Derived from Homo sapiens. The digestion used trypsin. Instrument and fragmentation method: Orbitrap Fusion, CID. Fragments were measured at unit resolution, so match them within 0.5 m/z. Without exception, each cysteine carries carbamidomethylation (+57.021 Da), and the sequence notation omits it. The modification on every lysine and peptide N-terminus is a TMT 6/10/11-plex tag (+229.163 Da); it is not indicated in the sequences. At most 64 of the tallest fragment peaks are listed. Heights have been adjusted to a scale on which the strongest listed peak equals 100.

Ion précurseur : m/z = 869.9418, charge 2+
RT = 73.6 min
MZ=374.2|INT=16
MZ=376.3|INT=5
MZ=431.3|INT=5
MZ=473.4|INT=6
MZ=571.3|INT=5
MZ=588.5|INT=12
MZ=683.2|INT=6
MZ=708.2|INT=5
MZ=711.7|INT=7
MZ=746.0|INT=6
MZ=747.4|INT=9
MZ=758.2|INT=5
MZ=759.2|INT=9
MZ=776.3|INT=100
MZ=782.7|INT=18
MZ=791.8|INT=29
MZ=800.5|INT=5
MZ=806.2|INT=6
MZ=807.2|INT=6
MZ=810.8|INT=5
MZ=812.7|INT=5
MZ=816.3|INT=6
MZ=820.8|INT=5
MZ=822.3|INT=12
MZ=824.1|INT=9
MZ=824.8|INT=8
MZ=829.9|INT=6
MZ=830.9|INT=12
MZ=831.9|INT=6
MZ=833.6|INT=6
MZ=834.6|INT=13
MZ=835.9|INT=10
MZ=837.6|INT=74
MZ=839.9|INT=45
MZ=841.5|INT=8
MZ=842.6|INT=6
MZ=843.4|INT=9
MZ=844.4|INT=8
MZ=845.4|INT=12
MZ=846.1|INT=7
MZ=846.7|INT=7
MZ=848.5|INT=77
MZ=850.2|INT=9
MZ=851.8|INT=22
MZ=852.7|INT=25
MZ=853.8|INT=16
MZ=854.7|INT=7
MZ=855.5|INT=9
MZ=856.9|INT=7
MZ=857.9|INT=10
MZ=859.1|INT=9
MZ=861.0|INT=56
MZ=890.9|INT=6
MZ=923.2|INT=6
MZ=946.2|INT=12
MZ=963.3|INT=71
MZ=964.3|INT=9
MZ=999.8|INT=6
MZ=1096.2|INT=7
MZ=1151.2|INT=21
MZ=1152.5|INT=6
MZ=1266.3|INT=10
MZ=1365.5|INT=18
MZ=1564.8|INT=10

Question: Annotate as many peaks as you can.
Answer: 776.3 y7; 848.5 b5; 963.3 b6; 861.0 prec-H2O^2; 1365.5 b9; 374.2 y4; 588.5 b3; 1564.8 b12; 747.4 b11^2; 964.3 b6 iso1; 759.2 y7-NH3; 473.4 b2; 571.3 b3-NH3; 758.2 y7-H2O

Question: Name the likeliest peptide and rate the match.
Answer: SRDIFDCLEGAAR
Reliability: very strong, 99%
Alternative assignments: -

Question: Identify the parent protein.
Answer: U5 small nuclear ribonucleoprotein TSSC4 (TSSC4, Q9Y5U2), residues 93 to 105.

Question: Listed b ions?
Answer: b2, b3, b5, b6, b9, b11 and b12.